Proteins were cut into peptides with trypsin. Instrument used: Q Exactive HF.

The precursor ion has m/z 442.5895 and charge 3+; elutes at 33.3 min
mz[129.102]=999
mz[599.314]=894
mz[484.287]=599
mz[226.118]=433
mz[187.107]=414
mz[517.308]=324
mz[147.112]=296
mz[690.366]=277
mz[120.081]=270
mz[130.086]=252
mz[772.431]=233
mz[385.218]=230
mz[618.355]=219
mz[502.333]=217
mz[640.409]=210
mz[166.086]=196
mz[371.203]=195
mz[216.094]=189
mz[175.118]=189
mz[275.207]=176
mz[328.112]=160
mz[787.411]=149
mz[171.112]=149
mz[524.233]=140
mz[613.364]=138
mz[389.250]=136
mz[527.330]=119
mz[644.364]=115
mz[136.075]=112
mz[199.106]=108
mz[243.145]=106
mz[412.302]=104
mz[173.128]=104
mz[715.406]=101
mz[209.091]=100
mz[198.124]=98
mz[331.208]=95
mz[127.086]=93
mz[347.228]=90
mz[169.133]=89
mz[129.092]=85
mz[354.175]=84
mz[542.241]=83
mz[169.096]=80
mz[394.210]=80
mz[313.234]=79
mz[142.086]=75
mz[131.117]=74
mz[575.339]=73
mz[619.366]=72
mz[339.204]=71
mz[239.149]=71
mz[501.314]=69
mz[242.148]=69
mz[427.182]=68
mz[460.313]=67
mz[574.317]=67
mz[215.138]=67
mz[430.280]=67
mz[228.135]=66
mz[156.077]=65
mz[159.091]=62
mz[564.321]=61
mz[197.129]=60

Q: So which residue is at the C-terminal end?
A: Lysine (K).

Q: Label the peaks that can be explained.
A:
y1 +K: 147.112
y2 +K: 275.207
y3 +N: 389.250
y4 +L: 502.333
b3 +DVR: 371.203
b4 +L: 484.287
b5 +D: 599.314
y1-H2O: 129.102
y1-NH3: 130.086
y5-NH3: 613.364
b3-NH3: 354.175
a2: 187.107
internal PQL: 339.204
internal RLD: 385.218

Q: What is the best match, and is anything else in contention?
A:
1) DVRLDPQLNKK (confidence 99%)

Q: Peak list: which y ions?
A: y1, y2, y3 and y4.

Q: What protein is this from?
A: CN hydrolase domain-containing protein (IFM46972_00867, A0A8H3N6H4, Aspergillus udagawae), residues 405 to 415 (shared; other genes: 3).